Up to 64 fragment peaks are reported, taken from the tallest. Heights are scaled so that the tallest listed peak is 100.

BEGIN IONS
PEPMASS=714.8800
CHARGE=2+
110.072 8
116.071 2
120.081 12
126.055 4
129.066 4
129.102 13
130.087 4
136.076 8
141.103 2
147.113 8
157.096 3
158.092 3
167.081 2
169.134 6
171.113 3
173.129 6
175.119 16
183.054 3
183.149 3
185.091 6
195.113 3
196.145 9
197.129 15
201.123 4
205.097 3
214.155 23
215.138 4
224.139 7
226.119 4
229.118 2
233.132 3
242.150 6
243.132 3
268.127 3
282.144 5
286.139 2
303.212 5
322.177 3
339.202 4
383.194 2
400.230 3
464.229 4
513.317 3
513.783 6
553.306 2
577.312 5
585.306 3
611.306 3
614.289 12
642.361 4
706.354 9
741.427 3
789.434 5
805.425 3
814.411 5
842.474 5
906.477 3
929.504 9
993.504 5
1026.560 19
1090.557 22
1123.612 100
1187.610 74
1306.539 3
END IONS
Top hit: QLPPSTVEIAAM(+15.99)R (99%)
Modifications: oxidation on M12
Calculated monoisotopic mass: 1427.7443 Da
Precursor error: +0.8 ppm
Matched intensity: 65%
Cleavages seen: 9 of 12
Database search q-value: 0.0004
Observed mass: 1427.745 Da
Assigned peaks: 158.092: y1-NH3+; 175.119: y1+; 214.155: a2+; 224.139: b2-H2O+; 242.150: b2+; 268.127: int PST-H2O; 282.144: int PPS; 286.139: int PST; 322.177: b3-NH3+; 339.202: b3+; 383.194: int PPST; 400.230: y4-CH4SO+; 464.229: y4+; 513.317: y5-CH4SO+; 577.312: y5+; 585.306: y11-H2O++; 611.306: int PPSTVE; 642.361: y6-CH4SO+; 706.354: y6+; 741.427: y7-CH4SO+; 805.425: y7+; 842.474: y8-CH4SO+; 906.477: y8+; 929.504: y9-CH4SO+; 993.504: y9+; 1026.560: y10-CH4SO+; 1090.557: y10+; 1123.612: y11-CH4SO+; 1187.610: y11+

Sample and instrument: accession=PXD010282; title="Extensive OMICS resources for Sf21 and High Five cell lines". Species listed for the study: Spodoptera frugiperda and Trichoplusia ni. Recorded for this sample: strain: Sf21; material: cells; extract: tryptic peptides, high pH reversed-phase prefractionated; method: MaxQuant Andromeda peak list, HCD FTMS. Proteins were cut into peptides with trypsin. These are deconvoluted peaks, so an ion of higher charge, the precursor included, can appear at its 1+ m/z.